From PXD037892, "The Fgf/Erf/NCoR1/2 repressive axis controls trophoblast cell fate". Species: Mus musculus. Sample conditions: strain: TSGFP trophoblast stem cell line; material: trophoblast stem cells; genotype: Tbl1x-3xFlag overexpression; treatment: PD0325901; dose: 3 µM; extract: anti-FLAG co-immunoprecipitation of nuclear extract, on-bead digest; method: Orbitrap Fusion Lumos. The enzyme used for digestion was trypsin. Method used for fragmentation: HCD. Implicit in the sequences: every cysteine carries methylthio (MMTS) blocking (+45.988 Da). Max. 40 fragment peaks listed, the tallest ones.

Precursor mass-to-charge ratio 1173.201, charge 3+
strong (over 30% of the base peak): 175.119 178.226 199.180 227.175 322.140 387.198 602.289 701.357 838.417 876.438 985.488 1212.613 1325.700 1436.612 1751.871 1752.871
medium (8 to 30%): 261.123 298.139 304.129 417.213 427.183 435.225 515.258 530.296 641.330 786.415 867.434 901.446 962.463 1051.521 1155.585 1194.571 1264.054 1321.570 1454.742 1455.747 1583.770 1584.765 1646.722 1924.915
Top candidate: LIYGTVTEDNEDEDGDPAEELGGLFHVSQPDR (strong, 90%)
Elemental formula: C150H225N39O59 | Calculated mass: 3516.5805 Da | Matched intensity: 82% | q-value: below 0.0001 | Organism: Mus musculus | Precursor neutral mass: 3516.581 Da | Residues the ladder does not order: Y3-D14, G15-D16, P17-A18, G23-L24, P30-D31
Ions assigned:
mz,ion
175.12,y1
199.18,a2
227.18,b2
298.14,int. PAE
304.13,int. YGT-H2O
322.14,int. YGT
387.20,y3
427.18,int. PAEE
435.23,int. IYGT
515.26,y4
530.30,b5-H2O
602.29,y5
701.36,y6
838.42,y7
867.43,y16-H2O++
876.44,y16++
962.46,y18++
985.49,y8
1155.59,y10
1212.61,y11
1325.70,y12
1454.74,y13
1455.75,y13 13C
1583.77,y14
1584.77,y14 13C
1751.87,y16
1752.87,y16 13C